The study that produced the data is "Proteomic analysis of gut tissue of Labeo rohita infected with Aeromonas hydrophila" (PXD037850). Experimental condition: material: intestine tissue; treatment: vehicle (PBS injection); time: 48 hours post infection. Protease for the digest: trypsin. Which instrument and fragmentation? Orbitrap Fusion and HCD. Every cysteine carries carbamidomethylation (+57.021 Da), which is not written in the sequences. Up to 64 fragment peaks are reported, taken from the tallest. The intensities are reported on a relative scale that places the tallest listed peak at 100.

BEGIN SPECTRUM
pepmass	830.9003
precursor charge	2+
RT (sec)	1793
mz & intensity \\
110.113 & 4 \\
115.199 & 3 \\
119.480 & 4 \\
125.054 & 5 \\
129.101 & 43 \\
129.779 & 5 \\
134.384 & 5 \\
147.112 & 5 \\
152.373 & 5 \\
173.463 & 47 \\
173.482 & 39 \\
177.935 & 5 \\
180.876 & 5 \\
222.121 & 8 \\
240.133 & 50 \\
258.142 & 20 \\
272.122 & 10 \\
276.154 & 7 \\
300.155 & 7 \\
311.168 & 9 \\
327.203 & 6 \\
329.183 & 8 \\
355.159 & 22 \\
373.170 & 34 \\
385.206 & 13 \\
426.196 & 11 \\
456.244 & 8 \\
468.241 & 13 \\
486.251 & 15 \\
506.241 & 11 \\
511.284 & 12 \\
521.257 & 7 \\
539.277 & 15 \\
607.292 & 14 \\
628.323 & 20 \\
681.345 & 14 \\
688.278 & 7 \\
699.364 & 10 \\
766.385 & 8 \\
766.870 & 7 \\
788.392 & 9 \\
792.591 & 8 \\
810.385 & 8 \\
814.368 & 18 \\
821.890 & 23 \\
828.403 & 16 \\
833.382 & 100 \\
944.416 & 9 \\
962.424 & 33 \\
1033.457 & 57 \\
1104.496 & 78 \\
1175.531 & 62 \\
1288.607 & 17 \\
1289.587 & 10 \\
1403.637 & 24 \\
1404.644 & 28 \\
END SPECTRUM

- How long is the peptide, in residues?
  Its length is 15 residues.

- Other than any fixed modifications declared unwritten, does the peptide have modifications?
  Modifications to report: none.

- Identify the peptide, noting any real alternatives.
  {"EKDLAAAEPETTEEK": "99%"}

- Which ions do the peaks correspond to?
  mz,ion
147.112,y1 +K
276.154,y2 +E
506.241,y4 +TE
607.292,y5 +T
833.382,y7 +PE
962.424,y8 +E
1033.457,y9 +A
1104.496,y10 +A
1175.531,y11 +A
1288.607,y12 +L
1403.637,y13 +D
258.142,b2 +EK
373.170,b3 +D
486.251,b4 +L
628.323,b6 +AA
699.364,b7 +A
828.403,b8 +E
129.101,y1-H2O
944.416,y8-H2O
240.133,b2-H2O
355.159,b3-H2O
468.241,b4-H2O
539.277,b5-H2O
681.345,b7-H2O
810.385,b8-H2O
821.890,precursor-H2O²⁺
272.122,internal AAE
300.155,internal DLA
1404.644,y13 iso1

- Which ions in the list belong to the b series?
  b2, b3, b4, b6, b7 and b8.